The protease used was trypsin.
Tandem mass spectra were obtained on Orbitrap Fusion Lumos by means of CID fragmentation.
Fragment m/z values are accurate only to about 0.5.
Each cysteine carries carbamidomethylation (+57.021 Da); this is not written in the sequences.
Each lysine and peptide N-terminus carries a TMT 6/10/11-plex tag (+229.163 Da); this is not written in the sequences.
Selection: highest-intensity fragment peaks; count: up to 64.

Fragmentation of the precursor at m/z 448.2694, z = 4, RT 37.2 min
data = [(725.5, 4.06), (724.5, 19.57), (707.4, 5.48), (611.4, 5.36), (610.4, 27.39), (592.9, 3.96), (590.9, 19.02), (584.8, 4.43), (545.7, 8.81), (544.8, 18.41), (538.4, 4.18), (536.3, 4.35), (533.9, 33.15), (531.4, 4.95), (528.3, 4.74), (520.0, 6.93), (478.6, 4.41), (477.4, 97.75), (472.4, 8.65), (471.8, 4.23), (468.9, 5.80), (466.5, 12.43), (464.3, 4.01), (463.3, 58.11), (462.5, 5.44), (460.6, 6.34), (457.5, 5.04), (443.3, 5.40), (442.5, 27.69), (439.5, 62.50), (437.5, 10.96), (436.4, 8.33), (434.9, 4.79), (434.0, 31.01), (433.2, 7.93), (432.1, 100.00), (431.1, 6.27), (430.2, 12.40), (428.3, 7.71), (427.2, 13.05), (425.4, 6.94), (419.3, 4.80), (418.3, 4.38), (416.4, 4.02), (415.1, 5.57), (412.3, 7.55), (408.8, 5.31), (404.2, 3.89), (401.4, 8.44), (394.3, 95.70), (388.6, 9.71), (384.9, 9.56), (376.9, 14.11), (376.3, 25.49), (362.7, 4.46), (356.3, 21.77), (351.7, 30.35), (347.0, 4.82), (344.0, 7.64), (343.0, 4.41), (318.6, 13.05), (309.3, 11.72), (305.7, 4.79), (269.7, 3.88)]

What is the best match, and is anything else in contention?
- KDNHLNFSK (99%)

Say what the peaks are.
b2++ = 351.7, y1 = 376.3, b6+++ = 394.3, y2 = 463.3, y2 isotope = 464.3, b8+++ = 472.4, b4++ = 477.4, b5++ = 533.9, y7++ = 544.8, b6++ = 590.9, y3 = 610.4, y3 isotope = 611.4, y4 = 724.5, y4 isotope = 725.5